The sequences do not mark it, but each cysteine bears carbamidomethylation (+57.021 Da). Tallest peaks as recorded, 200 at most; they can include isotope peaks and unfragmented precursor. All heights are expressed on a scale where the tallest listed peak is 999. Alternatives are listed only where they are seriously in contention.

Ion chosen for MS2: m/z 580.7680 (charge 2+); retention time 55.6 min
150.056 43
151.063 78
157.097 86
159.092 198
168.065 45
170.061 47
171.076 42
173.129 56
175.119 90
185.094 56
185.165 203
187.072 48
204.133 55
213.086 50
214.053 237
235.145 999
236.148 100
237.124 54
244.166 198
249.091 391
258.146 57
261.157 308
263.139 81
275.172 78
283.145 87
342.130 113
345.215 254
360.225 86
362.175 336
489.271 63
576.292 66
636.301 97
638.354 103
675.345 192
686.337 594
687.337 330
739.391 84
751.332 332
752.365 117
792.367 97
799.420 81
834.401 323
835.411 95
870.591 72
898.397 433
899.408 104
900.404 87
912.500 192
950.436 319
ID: VYFDM[Oxidation]EVGGK
How sure: confident
Mods: oxidation on M5
Calculated monoisotopic mass: 1159.5220 Da
Matched intensity: 38%
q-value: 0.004
Residues the ladder does not order: V1-Y2, G9-K10
Fragment annotation: 204.133 [y2]; 235.145 [a2]; 236.148 [a2 isotope]; 261.157 [y3]; 263.139 [b2]; 360.225 [y4]; 489.271 [y5]; 636.301 [y6]; 751.332 [y7]; 834.401 [y8-64]; 835.411 [y8-64 isotope]; 898.397 [y8]; 899.408 [y8 isotope]; 900.404 [y8 2nd isotope]

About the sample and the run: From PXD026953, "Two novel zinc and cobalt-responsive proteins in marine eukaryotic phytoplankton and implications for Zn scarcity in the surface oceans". Log-phase biomass pooled from duplicate cultures; SDS/HEPES lysis, DTT/iodoacetamide, magnetic bead (SP3-like) cleanup, overnight trypsin digestion; reverse-phase LC-MS/MS on a Q Exactive, technical triplicate injections, spectral counting. Sample details: organism: Thalassiosira pseudonana; strain: CCMP1335; material: whole cells; treatment: cobalt added (no zinc); time: log phase; medium: EDTA-buffered trace metal seawater medium. Proteins were digested with trypsin. The instrument was Q Exactive.